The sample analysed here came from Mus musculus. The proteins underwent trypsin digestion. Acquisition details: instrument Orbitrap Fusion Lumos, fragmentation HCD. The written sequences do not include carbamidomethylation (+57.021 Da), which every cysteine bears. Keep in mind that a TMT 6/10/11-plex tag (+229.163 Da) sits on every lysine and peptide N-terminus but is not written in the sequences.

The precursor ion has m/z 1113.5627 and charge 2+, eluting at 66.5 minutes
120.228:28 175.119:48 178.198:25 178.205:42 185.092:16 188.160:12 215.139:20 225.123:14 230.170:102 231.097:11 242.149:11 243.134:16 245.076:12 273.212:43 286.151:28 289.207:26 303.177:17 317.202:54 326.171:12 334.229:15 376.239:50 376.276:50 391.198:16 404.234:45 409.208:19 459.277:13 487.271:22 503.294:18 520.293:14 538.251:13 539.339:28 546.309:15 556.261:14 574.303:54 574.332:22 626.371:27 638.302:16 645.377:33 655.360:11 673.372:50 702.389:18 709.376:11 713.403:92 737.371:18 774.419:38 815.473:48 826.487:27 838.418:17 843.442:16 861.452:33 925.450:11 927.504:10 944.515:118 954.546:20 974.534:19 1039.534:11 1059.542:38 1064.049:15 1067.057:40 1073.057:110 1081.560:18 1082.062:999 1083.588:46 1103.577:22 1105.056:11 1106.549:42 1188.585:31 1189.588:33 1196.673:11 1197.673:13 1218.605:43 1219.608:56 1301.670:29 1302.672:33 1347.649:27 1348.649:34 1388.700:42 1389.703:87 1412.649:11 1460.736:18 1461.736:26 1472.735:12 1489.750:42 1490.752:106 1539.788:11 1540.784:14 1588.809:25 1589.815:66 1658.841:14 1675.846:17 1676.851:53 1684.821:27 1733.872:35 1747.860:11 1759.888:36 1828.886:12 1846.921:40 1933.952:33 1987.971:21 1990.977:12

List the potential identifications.
SSM[+15.9949]SVTSLEDELQASIQR
Probability correct: 0.99

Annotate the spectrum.
y_1 175.119
y_2 303.177
y_4 503.294
y_5 574.332
y_6 702.389
y_7 815.473
y_8 944.515
y_9 1059.542
y_10 1188.585
y_11 1301.670
y_12 1388.700
y_13 1489.750
y_14 1588.809
y_15 1675.846
b_1 317.202
b_2 404.234
b_4 638.302
b_5 737.371
b_6 838.418
b_7 925.450
y_2-NH3 286.151
y_13-NH3 1472.735
b_3-CH4SO 487.271
b_4-CH4SO 574.303
b_5-CH4SO 673.372
b_6-CH4SO 774.419
b_7-CH4SO 861.452
b_8-CH4SO 974.534
b_9-CH4SO 1103.577
b_10-CH4SO 1218.605
b_11-CH4SO 1347.649
b_12-CH4SO 1460.736
a_1 289.207
a_2 376.239
a_5 709.376
prec-CH4SO++ 1081.560
cleaved tag 230.170
y_10 M+1 1189.588
b_10-CH4SO M+1 1219.608
y_11 M+1 1302.672
b_11-CH4SO M+1 1348.649
b_12-CH4SO M+1 1461.736

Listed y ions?
y1, y2, y4, y5, y6, y7, y8, y9, y10, y11, y12, y13, y14 and y15.

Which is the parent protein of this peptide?
Sideroflexin-1 (Sfxn1, Q99JR1), residues 291 to 308.

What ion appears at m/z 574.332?
Peak at m/z 574.332, assigned y_5: the last 5 residues (ASIQR), charge 1+.

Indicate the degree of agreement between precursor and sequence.
The expected m/z is 1113.5597, making the error +2.7 ppm.